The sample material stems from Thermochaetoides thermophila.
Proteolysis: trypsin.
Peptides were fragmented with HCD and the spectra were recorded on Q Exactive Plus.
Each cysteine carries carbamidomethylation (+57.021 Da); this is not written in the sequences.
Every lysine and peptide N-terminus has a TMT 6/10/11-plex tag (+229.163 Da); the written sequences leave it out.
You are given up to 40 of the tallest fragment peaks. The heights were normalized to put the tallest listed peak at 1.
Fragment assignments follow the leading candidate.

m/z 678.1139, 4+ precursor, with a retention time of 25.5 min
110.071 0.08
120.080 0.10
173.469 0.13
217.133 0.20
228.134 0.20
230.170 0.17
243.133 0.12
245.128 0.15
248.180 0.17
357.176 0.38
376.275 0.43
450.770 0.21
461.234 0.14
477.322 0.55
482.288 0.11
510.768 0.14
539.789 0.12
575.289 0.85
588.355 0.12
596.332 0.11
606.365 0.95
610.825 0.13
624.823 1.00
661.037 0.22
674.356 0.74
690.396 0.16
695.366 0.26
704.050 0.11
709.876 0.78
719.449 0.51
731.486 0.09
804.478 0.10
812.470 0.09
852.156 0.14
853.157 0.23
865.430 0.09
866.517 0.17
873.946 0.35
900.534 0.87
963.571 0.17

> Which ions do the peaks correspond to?
624.823 b9²⁺ | 606.365 y3 | 575.289 b8²⁺ | 709.876 b11²⁺ | 674.356 b10²⁺ | 477.322 y2 | 719.449 y4 | 376.275 y1 | 873.946 b14²⁺ | 695.366 b4 | 217.133 int(PF-CO) | 230.170 cleaved tag | 866.517 y5 | 963.571 y6 | 245.128 int(PF) | 510.768 b7²⁺ | 461.234 b6²⁺ | 588.355 y3-H2O | 243.133 int(IE) | 482.288 y6²⁺ | 120.080 F immonium | 865.430 b14-NH3²⁺ | 110.071 H immonium

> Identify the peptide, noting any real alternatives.
AQEHPEVEVVAVNDPFIETK - high

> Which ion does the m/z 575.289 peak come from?
The m/z 575.289 peak is b8²⁺, meaning the first 8 residues (AQEHPEVE), charge 2+.

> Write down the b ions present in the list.
b4, b6, b7, b8, b9, b10, b11 and b14.

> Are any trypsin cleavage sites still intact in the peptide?
None.